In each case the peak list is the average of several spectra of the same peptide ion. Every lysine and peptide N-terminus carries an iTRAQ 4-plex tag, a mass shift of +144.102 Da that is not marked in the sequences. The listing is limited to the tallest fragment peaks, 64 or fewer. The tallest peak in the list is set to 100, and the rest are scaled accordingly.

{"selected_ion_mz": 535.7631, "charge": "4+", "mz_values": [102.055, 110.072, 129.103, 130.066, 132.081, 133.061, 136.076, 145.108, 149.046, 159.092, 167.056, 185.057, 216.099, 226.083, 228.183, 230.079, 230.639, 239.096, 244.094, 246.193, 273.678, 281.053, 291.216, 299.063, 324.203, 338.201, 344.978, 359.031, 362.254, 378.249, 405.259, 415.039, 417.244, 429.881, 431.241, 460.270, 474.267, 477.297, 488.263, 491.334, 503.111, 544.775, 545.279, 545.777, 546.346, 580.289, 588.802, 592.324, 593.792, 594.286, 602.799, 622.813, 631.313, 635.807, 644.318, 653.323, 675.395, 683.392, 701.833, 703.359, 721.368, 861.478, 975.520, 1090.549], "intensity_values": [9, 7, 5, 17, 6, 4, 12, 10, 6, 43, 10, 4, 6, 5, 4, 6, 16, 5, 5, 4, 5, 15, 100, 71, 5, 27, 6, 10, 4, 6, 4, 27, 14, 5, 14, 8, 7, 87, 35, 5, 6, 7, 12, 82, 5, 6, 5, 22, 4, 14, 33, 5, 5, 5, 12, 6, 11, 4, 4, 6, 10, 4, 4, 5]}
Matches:
#1 KEEWNDNTNEDWK: confident
Mods: only the fixed ones; Calculated mass: 2139.0234 Da; Intensity explained: 65%; Backbone bonds with an ion: 11 of 12; From protein: Small ribosomal subunit protein uS2 (RPS2, Q8IJD4); Residues: 243-255; Organism: Plasmodium falciparum
Peak assignments: 102.055 = E immonium, 145.108 = intact tag, 159.092 = W immonium, 216.099 = internal-NT, 226.083 = internal-NE-H2O, 230.079 = internal-ND, 230.639 = y2-NH3^2+, 244.094 = internal-NE, 273.678 = b2^2+, 291.216 = y1, 338.201 = b3^2+, 431.241 = b4^2+, 460.270 = y2-NH3, 477.297 = y2, 488.263 = b5^2+, 545.777 = b6^2+, 546.346 = b2, 592.324 = y3, 593.792 = b7-H2O^2+, 594.286 = b7-NH3^2+, 602.799 = b7^2+, 644.318 = b8-H2O^2+, 653.323 = b8^2+, 675.395 = b3, 701.833 = b9-NH3^2+, 703.359 = y4-H2O, 721.368 = y4, 861.478 = b4, 975.520 = b5, 1090.549 = b6

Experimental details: Sample from Plasmodium falciparum. Fragmentation used: HCD.